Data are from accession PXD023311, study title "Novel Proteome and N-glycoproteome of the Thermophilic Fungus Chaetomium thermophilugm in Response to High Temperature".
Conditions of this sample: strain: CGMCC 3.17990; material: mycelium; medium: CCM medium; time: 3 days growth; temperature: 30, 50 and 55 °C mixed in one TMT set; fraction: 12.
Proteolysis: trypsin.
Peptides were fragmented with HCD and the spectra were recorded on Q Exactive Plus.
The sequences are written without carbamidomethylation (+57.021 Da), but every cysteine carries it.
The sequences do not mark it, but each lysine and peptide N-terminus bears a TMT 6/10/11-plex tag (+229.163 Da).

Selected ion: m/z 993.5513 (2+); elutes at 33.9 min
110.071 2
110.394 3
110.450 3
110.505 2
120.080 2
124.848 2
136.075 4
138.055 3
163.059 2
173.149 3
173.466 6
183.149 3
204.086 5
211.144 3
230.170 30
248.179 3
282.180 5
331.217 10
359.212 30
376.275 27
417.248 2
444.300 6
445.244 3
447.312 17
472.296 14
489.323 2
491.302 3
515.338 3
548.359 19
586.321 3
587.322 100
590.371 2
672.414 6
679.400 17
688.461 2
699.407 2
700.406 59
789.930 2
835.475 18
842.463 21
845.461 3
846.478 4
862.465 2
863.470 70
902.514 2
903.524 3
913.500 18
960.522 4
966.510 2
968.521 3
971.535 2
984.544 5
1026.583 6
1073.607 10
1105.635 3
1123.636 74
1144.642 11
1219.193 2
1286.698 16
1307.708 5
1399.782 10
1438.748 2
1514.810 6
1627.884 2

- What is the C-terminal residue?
  Lysine, written K.

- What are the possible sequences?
  EIDLYPLAYMTAK
P(correct): 0.99

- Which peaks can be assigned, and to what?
    136.075 imm Y
  183.149 PL-CO internal
  211.144 PL internal
  230.170 whole tag
  282.180 PLA internal
  331.217 a1
  359.212 b1
  376.275 y1
  444.300 a2
  445.244 YPLA internal
  447.312 y2
  472.296 b2
  548.359 y3
  587.322 b3
  672.414 a4
  679.400 y4
  700.406 b4
  835.475 a5
  842.463 y5
  845.461 b5-H2O
  863.470 b5
  913.500 y6
  960.522 b6
  984.544 parent-H2O(2+)
  1026.583 y7
  1073.607 b7
  1105.635 y8-H2O
  1123.636 y8
  1144.642 b8
  1286.698 y9
  1307.708 b9
  1399.782 y10
  1438.748 b10
  1514.810 y11
  1627.884 y12